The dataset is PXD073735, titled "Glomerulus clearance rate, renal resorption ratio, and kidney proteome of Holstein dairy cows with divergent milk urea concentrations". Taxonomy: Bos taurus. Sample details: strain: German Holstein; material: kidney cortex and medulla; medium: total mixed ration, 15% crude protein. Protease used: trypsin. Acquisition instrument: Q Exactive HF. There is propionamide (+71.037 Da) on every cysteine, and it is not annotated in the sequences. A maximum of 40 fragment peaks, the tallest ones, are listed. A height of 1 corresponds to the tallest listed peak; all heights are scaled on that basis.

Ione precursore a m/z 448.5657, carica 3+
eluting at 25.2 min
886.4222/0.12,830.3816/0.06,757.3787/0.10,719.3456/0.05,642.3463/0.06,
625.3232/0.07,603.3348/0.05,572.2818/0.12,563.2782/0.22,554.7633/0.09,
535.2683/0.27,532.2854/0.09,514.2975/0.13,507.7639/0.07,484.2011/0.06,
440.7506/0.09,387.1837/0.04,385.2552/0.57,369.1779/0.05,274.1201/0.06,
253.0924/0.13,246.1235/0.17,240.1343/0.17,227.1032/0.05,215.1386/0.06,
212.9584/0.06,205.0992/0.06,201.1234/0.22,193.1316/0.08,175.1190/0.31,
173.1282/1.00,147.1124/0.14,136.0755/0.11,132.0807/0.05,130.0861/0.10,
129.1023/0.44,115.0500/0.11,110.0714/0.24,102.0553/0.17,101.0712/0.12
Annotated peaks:
ion	m/z
immonium Q	101.0712
immonium E	102.0553
a2	173.1282
y1	175.1190
y3(2+)	193.1316
b2	201.1234
internal EP	227.1032
internal EKE-H2O	369.1779
y3	385.2552
internal EKE	387.1837
y8(2+)	507.7639
y4	514.2975
y9-H2O(2+)	563.2782
y9(2+)	572.2818
y5-NH3	625.3232
y5	642.3463
y6	757.3787
b7	830.3816
y7	886.4222
Peptide matches: {"SLEKEDQEPLR": "99%"}
Elemental formula: C56H94N16O22
Cleavages seen: 8 of 10
Stretches of unproven order: S1-L2, P9-L10